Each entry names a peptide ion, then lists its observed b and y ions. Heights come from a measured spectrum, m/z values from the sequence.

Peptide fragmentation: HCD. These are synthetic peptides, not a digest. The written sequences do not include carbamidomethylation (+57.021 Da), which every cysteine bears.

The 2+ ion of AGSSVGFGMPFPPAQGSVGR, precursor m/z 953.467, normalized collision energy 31
175.119,0.020 (y1)
216.098,0.020 (b3)
232.140,0.030 (y2)
303.130,0.010 (b4)
331.209,0.010 (y3)
459.220,0.020 (b6)
475.262,0.070 (y5)
556.796,0.020 (y11(2+))
603.321,0.040 (y6)
663.310,0.020 (b8)
674.358,0.010 (y7)
771.411,0.060 (y8)
794.350,0.020 (b9)
868.464,0.540 (y9)
1015.532,0.050 (y10)
1038.471,0.020 (b11)
1112.585,1.000 (y11)
1243.625,0.080 (y12)
1300.647,0.240 (y13)
1447.715,0.070 (y14)
1504.737,0.130 (y15)

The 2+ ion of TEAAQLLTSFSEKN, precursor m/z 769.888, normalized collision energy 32
133.061,0.030 (y1)
231.098,1.000 (b2)
261.156,0.280 (y2)
302.135,0.850 (b3)
373.172,0.240 (b4)
390.198,0.180 (y3)
477.230,0.270 (y4)
501.230,0.110 (b5)
614.314,0.120 (b6)
619.325,0.020 (y11(2+))
624.299,0.160 (y5)
711.331,0.260 (y6)
727.398,0.030 (b7)
812.378,0.470 (y7)
828.446,0.020 (b8)
925.463,0.470 (y8)
1038.547,0.350 (y9)
1149.579,0.140 (b11)
1166.605,0.170 (y10)
1237.642,0.170 (y11)
1308.679,0.170 (y12)

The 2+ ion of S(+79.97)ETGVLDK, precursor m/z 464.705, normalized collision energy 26
147.113,1.000 (y1)
262.140,0.890 (y2)
297.048,0.150 (b2)
375.224,0.770 (y3)
398.096,0.090 (b3)
455.117,0.060 (b4)
474.292,0.210 (y4)
531.314,0.780 (y5)
632.361,1.000 (y6)

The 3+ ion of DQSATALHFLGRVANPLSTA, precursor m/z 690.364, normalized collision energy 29
191.103,0.380 (y2)
244.093,0.330 (b2)
278.135,0.110 (y3)
331.125,0.040 (b3)
402.162,0.010 (b4)
488.271,0.090 (y5)
503.210,0.010 (b5)
574.247,0.010 (b6)
602.314,0.010 (y6)
649.336,0.040 (b12(2+))
673.352,0.030 (y7)
687.331,0.020 (b7)
691.881,0.030 (y13(2+))
698.870,0.030 (b13(2+))
734.389,0.090 (b14(2+))
791.410,1.000 (b15(2+))
824.390,0.030 (b8)
834.465,0.040 (y16(2+))
839.937,0.130 (b16(2+))
869.984,0.040 (y17(2+))
896.479,0.360 (b17(2+))
913.500,0.130 (y18(2+))
939.995,0.140 (b18(2+))
985.543,0.020 (y10)